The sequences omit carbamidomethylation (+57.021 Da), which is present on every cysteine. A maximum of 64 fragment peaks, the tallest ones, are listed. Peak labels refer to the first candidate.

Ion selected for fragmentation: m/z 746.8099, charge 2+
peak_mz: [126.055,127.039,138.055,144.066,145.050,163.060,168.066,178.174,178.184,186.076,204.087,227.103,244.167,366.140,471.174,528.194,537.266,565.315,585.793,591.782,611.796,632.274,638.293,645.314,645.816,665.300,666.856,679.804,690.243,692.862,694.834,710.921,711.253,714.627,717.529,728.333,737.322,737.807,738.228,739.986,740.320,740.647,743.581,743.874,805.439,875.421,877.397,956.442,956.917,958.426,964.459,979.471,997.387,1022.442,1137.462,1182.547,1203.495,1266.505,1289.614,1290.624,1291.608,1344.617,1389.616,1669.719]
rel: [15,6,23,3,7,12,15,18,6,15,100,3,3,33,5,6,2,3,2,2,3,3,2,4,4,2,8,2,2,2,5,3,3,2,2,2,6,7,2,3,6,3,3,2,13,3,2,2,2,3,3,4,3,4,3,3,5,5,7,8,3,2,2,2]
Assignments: prec-H2O(2+) 737.81 | b5 528.19 | b4 471.17 | y13 1266.51 | y11 1022.44 | b2 227.10 | y12 1137.46
Best candidate: PEEDGEDNASGSASK, probability 0.70

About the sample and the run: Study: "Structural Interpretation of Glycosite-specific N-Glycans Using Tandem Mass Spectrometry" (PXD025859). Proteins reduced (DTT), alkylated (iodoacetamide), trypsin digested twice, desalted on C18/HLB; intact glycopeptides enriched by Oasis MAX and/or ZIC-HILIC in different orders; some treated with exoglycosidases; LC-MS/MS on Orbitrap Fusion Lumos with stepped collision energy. The sample: organism: Mus musculus; material: brain; treatment: sialidase. Proteins were cut into peptides with trypsin. Fragmentation: HCD; instrument: Orbitrap Fusion Lumos.